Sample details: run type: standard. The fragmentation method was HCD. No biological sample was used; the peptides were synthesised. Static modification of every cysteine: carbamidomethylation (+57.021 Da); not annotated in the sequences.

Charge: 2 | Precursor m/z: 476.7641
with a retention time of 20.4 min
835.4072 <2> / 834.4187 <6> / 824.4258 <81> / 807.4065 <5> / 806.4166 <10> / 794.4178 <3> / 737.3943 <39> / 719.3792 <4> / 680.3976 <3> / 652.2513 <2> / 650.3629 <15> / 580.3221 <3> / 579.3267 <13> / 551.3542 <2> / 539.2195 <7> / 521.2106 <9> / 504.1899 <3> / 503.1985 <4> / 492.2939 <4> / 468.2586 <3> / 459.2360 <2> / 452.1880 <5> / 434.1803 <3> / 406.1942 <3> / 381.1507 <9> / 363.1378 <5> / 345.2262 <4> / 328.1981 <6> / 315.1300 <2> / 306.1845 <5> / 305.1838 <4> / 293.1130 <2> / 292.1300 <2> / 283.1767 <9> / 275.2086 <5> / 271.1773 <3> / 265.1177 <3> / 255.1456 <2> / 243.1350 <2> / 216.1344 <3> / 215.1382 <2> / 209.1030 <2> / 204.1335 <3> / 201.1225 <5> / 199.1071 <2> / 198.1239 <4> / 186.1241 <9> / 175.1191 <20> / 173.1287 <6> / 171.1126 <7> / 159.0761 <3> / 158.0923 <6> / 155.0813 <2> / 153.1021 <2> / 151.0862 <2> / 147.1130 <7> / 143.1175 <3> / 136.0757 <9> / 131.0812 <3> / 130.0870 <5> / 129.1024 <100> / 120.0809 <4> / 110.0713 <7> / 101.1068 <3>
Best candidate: KSSASFGIR
Certainty: 99%
PTMs: none; Calculated mass: 951.5138 Da; Backbone bonds with an ion: 7 of 8
Labelled peaks:
ion	m/z
a1	101.1068
imm F	120.0809
SA-CO internal	131.0812
GI-CO internal	143.1175
y1-NH3	158.0923
SA internal	159.0761
GI internal	171.1126
y1	175.1191
b2-H2O	198.1239
b2-NH3	199.1071
b2	216.1344
y2-NH3	271.1773
SFG internal	292.1300
y3-NH3	328.1981
y3	345.2262
y4	492.2939
y5	579.3267
y6	650.3629
y7-H2O	719.3792
y7	737.3943
y8-H2O	806.4166
y8-NH3	807.4065
y8	824.4258